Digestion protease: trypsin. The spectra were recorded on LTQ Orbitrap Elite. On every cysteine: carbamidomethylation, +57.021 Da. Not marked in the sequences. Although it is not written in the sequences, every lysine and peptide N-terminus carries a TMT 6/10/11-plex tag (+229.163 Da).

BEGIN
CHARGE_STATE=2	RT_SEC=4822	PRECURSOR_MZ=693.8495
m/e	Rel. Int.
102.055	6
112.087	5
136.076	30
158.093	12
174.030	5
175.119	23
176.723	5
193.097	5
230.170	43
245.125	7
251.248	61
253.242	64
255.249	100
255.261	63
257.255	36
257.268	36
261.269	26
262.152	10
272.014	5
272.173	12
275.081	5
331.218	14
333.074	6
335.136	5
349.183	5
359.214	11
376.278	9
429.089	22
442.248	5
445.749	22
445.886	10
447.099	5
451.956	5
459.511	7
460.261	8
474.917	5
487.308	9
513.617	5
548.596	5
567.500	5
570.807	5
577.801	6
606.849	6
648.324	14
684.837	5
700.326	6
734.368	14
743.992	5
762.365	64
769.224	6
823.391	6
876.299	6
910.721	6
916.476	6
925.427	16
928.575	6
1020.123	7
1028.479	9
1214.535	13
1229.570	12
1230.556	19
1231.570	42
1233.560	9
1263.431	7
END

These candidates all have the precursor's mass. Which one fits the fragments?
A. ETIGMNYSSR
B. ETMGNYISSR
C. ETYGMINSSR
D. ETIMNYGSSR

B - ETMGNYISSR.

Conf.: 99%
Interpreted peaks:
762.37	b5
230.17	cleaved tag
136.08	immonium Y
175.12	y1
925.43	b6
331.22	a1
648.32	b4
734.37	a5
158.09	y1-NH3
359.21	b1
262.15	y2
1028.48	y9
460.26	b2
245.13	y2-NH3
102.06	immonium E
684.84	precursor-H2O++
335.14	internal-GNY
349.18	y3
112.09	immonium R-NH3
442.25	b2-H2O